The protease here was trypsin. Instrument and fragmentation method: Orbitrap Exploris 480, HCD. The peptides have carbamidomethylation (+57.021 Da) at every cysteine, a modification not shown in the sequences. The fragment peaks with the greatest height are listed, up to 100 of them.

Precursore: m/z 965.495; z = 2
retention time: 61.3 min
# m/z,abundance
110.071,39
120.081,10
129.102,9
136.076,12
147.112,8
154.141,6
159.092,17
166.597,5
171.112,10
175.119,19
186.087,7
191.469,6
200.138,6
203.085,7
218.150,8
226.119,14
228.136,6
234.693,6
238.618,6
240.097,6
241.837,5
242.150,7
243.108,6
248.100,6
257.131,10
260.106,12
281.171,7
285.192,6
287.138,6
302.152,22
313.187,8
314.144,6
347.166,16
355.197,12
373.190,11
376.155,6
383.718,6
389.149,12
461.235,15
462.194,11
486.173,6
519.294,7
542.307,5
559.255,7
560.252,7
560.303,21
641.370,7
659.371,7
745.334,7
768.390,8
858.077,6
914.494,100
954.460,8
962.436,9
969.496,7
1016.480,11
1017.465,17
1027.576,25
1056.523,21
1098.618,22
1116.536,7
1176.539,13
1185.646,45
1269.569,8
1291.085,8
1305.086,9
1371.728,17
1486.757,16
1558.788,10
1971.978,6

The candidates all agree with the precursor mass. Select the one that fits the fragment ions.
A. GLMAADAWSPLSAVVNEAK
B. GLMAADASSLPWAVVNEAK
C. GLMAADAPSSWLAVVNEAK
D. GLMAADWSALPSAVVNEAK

D, namely GLMAADWSALPSAVVNEAK. Looking at matched b and y ions, we get 12 for A, 11 for B, 11 for C and 17 for D.

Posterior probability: 99%
Assignments: 129.102 = y1-H2O+, 147.112 = y1+, 159.092 = Imm-W, 171.112 = b2+, 200.138 = y2-H2O+, 203.085 = int. MA, 218.150 = y2+, 302.152 = b3+, 313.187 = int. VVN, 355.197 = int. PSAV, 373.190 = b4+, 389.149 = int. MAAD, 461.235 = y4+, 559.255 = b6+, 560.303 = y5+, 659.371 = y6+, 745.334 = b7+, 914.494 = y9+, 1016.480 = b10+, 1027.576 = y10+, 1098.618 = y11+, 1185.646 = y12+, 1371.728 = y13+, 1486.757 = y14+